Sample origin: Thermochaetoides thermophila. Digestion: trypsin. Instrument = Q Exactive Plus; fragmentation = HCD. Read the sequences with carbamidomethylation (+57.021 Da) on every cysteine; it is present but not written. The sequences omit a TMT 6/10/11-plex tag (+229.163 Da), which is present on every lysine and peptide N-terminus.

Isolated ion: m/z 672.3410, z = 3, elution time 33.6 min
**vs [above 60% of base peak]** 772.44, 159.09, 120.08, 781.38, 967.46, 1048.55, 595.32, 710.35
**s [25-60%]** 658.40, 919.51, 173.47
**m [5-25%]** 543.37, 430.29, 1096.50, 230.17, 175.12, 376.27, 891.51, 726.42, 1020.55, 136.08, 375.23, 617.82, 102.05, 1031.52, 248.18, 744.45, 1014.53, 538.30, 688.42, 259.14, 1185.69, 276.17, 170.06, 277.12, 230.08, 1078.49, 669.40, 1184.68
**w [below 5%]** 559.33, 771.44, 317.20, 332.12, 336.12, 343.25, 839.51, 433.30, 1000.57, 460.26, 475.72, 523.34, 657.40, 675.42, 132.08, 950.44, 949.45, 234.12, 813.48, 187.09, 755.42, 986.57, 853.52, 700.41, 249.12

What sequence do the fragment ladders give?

Precursor record: m/z 672.3410 | charge 3+ | neutral mass 2014.001 Da.

Series: y; read from: C-terminus; start: water plus a proton (19.018):
y1 175.12: +156.10 = R
y2 276.17: +101.05 = T
y3 375.23: +99.06 = V
y4 538.30: +163.07 = Y
y5 595.32: +57.02 = G
y6 710.35: +115.03 = D
y7 781.38: +71.03 = A
y8 967.46: +186.08 = W
y9 1096.50: +129.04 = E
Spacing between the final y ion and MH+: 918.51 = an unresolved gap

Start at 1.007 (a proton) and follow the b series from the N-terminus:
b1 317.20: +316.19 = S with the terminal +229.16
b2 430.29: +113.09 = L/I
b3 543.37: +113.08 = L/I
b4 658.40: +115.03 = D
b5 772.44: +114.04 = N
b6 919.51: +147.07 = F
b7 1048.55: +129.04 = E

matched_peptide = SLLDNFEWADGYVTR; calculated_mass = 2014.000 Da. The masses do not tell L from I, so that choice is not read from the ladders.

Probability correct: 0.99
Annotation: immonium E at 102.05, immonium F at 120.08, immonium Y at 136.08, immonium W at 159.09, y1 at 175.12, internal DN at 230.08, tag ion at 230.17, internal FE-CO at 249.12, y2-NH3 at 259.14, y2 at 276.17, internal FE at 277.12, b1 at 317.20, internal DGY at 336.12, y3 at 375.23, b2 at 430.29, y8-NH3^2 at 475.72, y4 at 538.30, b3 at 543.37, y5 at 595.32, b4 at 658.40, y6 at 710.35, a5 at 744.45, b5-NH3 at 755.42, b5 at 772.44, y7 at 781.38, a6 at 891.51, b6 at 919.51, y8-H2O at 949.45, y8-NH3 at 950.44, y8 at 967.46, a7 at 1020.55, b7-NH3 at 1031.52, b7 at 1048.55, y9-H2O at 1078.49, y9 at 1096.50